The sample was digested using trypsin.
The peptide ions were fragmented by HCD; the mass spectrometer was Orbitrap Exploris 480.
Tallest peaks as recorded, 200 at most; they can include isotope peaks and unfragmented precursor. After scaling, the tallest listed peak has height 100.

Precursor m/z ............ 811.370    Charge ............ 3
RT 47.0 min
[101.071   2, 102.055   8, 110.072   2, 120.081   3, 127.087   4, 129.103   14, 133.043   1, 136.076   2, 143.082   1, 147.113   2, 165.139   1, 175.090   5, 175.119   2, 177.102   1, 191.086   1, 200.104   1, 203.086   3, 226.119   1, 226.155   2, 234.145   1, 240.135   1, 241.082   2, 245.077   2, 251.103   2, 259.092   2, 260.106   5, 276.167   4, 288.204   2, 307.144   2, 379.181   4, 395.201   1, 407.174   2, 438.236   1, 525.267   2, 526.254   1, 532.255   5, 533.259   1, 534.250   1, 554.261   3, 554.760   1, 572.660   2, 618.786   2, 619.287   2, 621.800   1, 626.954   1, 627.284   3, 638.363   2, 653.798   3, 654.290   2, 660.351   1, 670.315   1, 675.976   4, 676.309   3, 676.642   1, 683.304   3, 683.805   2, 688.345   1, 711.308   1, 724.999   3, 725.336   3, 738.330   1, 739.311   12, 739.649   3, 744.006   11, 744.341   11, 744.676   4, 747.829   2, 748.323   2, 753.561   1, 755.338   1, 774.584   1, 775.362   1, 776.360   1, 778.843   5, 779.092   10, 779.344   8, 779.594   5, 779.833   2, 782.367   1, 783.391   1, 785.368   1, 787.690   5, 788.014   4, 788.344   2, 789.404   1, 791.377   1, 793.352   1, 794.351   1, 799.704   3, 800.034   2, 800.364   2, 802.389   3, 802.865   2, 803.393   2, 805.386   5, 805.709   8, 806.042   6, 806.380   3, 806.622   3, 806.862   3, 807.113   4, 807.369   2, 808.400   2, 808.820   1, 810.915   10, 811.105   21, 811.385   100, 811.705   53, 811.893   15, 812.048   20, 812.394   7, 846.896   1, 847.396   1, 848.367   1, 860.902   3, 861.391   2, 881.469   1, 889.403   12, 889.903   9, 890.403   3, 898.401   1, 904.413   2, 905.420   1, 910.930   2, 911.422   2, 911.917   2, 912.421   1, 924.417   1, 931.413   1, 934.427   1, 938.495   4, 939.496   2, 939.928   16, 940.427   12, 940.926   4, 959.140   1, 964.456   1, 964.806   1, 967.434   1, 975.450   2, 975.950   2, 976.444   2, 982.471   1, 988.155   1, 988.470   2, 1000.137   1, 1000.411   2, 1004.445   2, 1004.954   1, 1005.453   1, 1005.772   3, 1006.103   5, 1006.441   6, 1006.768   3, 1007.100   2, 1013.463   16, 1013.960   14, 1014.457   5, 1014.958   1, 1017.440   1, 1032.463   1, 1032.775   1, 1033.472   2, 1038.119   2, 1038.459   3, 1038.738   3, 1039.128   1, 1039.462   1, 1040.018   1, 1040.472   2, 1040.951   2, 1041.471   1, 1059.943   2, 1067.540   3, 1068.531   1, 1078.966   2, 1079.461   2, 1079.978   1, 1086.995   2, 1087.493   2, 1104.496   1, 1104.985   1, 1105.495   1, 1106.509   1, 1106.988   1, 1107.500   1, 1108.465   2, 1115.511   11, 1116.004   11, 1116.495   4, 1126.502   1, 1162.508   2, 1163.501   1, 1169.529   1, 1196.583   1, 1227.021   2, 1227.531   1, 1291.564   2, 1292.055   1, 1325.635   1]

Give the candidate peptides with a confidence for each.
AMGFFTGGNKDQTREEEEETR
Estimated confidence: confident, 99%

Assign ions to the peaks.
immonium Q (101.071), immonium E (102.055), immonium F (120.081), a2 (175.090), y1 (175.119), b2 (203.086), b3 (260.106), y2 (276.167), a4 (379.181), b4 (407.174), y4 (534.250), y10++ (653.798), y11++ (711.308), y18+++ (724.999), y18+++ isotope (725.336), y19+++ (744.006), y19+++ isotope (744.341), y19+++ 2nd isotope (744.676), y12++ (775.362), y20+++ (787.690), y15++ (889.403), y15++ isotope (889.903), y15++ 2nd isotope (890.403), y16-NH3++ (931.413), y16++ (939.928), y16++ isotope (940.427), y16++ 2nd isotope (940.926), y17++ (1013.463), y17++ isotope (1013.960), y17++ 2nd isotope (1014.457), y17++ 3rd isotope (1014.958), b19++ (1078.966), b19++ isotope (1079.461), y18++ (1086.995), y18++ isotope (1087.493), y19-NH3++ (1106.988), y19++ (1115.511), y19++ isotope (1116.004), b11 (1126.502)